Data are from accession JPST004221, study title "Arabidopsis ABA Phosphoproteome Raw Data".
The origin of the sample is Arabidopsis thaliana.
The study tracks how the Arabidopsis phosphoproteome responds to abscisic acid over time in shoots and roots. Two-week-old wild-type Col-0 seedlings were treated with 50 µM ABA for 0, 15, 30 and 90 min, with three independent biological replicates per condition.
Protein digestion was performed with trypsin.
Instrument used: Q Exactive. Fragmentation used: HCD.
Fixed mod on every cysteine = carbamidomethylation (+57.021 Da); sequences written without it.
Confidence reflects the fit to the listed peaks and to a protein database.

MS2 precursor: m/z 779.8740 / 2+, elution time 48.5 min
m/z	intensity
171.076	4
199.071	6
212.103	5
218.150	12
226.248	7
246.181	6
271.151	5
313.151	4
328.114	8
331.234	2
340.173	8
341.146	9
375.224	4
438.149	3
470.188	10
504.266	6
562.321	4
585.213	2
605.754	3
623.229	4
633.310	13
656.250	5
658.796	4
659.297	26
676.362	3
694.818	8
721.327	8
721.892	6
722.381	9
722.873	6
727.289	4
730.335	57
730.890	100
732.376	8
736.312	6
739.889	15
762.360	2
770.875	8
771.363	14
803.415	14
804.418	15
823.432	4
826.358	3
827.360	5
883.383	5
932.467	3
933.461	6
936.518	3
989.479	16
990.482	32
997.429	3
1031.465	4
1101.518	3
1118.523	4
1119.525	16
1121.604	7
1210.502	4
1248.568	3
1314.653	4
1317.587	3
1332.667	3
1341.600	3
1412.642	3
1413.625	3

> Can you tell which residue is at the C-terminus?
Lysine, written K.

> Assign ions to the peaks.
218.150	y2 +AK
331.234	y3 +L
562.321	y6 +SGS
676.362	y7 +N
823.432	y8 +F
936.518	y9 +I
1121.604	y11 +GQ
271.151	b2 +RN
438.149	b3 +S(+79.97)
623.229	b5 +GQ
736.312	b6 +I
883.383	b7 +F
997.429	b8 +N
1341.600	b12
1412.642	b13 +A
340.173	b3-H3PO4
1210.502	b11-H2O
605.754	b11-H2O++
1314.653	b13-H3PO4
730.890	parent-H3PO4++
770.875	parent-H2O++
771.363	parent-NH3++

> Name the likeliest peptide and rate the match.
RNS(+79.97)GQIFNSGSLAK
Reliability: 99%